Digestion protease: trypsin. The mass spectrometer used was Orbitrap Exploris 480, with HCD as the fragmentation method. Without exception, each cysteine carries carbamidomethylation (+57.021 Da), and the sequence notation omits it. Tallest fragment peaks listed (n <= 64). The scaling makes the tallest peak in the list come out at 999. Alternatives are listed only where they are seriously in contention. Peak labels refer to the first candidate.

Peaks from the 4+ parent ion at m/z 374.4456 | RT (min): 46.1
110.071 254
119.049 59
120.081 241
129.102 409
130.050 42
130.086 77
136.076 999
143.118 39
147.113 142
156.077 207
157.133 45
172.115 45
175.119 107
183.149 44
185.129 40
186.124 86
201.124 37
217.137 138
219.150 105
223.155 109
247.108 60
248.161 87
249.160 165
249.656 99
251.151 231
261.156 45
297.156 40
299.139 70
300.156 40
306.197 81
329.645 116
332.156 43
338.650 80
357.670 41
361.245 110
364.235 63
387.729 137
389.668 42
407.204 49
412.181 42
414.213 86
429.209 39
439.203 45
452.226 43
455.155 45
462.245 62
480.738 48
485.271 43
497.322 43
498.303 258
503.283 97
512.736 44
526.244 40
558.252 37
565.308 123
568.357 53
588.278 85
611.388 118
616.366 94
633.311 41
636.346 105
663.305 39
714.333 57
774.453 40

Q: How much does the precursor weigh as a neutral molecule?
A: M = (m/z − 1.00728) × 4 = 1493.753 Da.

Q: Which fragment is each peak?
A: 147.11 (y1) | 248.16 (y2) | 361.25 (y3) | 498.30 (y4) | 249.66 (y4(2+)) | 611.39 (y5) | 306.20 (y5(2+)) | 774.45 (y6) | 387.73 (y6(2+)) | 186.12 (b2) | 429.21 (b4) | 558.25 (b5) | 129.10 (y1-H2O) | 130.09 (y1-NH3) | 297.16 (b3-H2O) | 412.18 (b4-NH3) | 223.16 (int(IH-CO)) | 251.15 (int(IH)) | 364.24 (int(IHI)) | 414.21 (int(YIH)) | 110.07 (imm(H)) | 136.08 (imm(Y))

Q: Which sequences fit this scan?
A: GKENEYYIHITK (99%)

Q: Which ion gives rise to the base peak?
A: That peak, m/z 136.076, is imm(Y): the immonium ion of tyrosine.

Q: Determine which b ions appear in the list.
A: b2, b4 and b5.

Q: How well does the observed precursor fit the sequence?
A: The calculated m/z equals 374.4451; accordingly, the error equals +1.2 ppm.

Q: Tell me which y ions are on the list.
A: y1, y2, y3, y4, y5 and y6.